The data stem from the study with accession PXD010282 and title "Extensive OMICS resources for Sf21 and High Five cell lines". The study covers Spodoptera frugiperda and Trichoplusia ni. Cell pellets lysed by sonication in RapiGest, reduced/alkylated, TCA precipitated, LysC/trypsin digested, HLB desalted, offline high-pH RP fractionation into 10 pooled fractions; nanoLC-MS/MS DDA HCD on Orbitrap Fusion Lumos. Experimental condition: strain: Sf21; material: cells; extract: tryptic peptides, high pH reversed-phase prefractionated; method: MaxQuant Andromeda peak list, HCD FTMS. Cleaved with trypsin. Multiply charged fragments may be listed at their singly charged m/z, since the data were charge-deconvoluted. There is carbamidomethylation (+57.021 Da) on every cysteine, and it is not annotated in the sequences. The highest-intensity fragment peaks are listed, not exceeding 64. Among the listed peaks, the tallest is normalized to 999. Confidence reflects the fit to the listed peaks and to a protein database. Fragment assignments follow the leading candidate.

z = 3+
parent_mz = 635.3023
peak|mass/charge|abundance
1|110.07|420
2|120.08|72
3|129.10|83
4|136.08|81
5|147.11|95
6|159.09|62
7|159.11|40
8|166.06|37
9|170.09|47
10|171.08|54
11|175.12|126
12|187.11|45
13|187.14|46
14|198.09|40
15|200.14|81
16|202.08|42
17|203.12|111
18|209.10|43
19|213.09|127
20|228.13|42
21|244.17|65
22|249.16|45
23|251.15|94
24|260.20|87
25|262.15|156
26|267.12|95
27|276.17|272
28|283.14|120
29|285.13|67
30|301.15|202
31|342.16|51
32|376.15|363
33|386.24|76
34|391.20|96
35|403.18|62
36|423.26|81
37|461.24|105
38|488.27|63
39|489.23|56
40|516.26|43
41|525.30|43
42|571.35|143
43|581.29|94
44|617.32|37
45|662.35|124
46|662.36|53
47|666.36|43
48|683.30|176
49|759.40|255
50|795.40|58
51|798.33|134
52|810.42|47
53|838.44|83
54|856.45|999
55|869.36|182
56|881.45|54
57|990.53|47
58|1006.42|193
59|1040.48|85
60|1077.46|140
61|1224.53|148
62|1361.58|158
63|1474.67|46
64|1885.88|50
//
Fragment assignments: 110.07 (imm(H)), 120.08 (imm(F)), 136.08 (imm(Y)), 175.12 (y1), 198.09 (b2-H2O), 262.15 (y2), 342.16 (y5++), 391.20 (y3), 525.30 (b5-H2O), 662.36 (b6-H2O), 683.30 (y5), 798.33 (y6), 810.42 (b7-NH3), 869.36 (y7), 881.45 (b8-NH3), 1006.42 (y8), 1077.46 (y9), 1224.53 (y10), 1361.58 (y11), 1474.67 (y12)
Likeliest peptide: QSTLLHFAHADYEESR
ID confidence: very strong
Theoretical neutral mass: 1902.8860 Da
Error: -0.5 ppm
Backbone bonds with an ion: 11 of 15
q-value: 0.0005